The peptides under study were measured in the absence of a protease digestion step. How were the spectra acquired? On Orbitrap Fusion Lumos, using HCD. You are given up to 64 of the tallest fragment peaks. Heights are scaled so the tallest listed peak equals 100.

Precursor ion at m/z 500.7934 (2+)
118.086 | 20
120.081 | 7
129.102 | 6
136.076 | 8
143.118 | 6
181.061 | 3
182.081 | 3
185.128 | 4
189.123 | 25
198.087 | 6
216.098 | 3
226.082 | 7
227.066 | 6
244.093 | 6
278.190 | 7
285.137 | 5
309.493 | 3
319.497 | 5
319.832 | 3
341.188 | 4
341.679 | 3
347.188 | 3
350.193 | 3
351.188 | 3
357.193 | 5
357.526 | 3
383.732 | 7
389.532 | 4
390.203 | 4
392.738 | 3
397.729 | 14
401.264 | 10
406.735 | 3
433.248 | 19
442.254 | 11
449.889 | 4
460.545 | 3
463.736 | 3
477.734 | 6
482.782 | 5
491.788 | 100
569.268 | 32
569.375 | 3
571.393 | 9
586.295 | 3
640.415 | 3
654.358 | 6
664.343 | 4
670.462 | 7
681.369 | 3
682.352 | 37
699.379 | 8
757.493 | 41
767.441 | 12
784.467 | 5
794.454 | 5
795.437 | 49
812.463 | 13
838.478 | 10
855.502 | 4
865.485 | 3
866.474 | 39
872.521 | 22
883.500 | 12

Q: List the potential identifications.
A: QDSVRLLAV 99%

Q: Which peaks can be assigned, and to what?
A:
118.086  y1
185.128  int LA
189.123  y2
216.098  a2
226.082  b2-18
227.066  b2-17
244.093  b2
285.137  b5-17^2+
341.188  b6-18^2+
341.679  b6-17^2+
350.193  b6^2+
397.729  b7-18^2+
406.735  b7^2+
433.248  b8-18^2+
442.254  b8^2+
491.788  prec-18^2+
569.268  b5-17
571.393  y5
586.295  b5
670.462  y6
681.369  b6-18
682.352  b6-17
699.379  b6
757.493  y7
784.467  a7
794.454  b7-18
795.437  b7-17
812.463  b7
855.502  a8
865.485  b8-18
866.474  b8-17
872.521  y8
883.500  b8

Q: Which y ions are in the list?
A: y1, y2, y5, y6, y7 and y8.

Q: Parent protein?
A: Serine/threonine-protein phosphatase 2A 65 kDa regulatory subunit A alpha isoform (PPP2R1A, P30153), residues 217 to 225; number of other genes with the same peptide: 1.

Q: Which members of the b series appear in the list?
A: b2, b5, b6, b7 and b8.